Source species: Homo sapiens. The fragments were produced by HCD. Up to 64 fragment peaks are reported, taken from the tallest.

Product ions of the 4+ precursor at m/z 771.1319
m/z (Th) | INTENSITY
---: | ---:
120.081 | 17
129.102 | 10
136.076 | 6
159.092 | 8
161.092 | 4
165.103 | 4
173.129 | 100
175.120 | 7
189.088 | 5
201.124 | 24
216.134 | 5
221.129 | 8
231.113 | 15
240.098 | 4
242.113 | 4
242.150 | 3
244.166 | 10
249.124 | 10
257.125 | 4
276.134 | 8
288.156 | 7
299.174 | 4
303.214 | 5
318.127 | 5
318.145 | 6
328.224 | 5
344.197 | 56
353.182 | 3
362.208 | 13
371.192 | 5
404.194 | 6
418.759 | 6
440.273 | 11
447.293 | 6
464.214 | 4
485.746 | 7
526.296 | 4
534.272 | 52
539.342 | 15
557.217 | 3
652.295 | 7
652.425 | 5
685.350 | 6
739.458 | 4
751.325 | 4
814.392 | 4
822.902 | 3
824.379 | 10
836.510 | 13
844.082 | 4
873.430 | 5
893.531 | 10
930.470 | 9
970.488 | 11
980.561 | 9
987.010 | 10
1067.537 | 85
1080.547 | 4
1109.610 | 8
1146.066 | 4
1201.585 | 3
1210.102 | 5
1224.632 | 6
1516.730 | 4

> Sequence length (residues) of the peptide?
26 residues long.

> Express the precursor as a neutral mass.
3080.498 Da, from (m/z − 1.00728) × 4.

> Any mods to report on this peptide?
No modification to report.

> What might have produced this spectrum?
SLSTFQQMWISKQEYDESGPSIVHRK
Posterior probability: 99%

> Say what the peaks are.
immonium F (120.081); y1-H2O (129.102); immonium Y (136.076); immonium W (159.092); int. ST-CO (161.092); a2 (173.129); int. ST (189.088); b2 (201.124); int. SK (216.134); int. TF-CO (221.129); int. TF-H2O (231.113); int. SGP (242.113); int. TF (249.124); int. QQ (257.125); int. FQ (276.134); b3 (288.156); y2 (303.214); int. MW (318.127); b4-H2O (371.192); int. FQQ (404.194); y7++ (418.759); y3 (440.273); int. STFQ (464.214); y4 (539.342); y5 (652.425); y12-H2O++ (685.350); y6 (739.458); y14-NH3++ (814.392); y14++ (822.902); y7 (836.510); y8 (893.531); y16++ (930.470); y9 (980.561); y17++ (987.010); y10 (1109.610); y11 (1224.632); y13 (1516.730)

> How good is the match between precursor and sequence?
The expected m/z is 771.1329, making the error -1.3 ppm.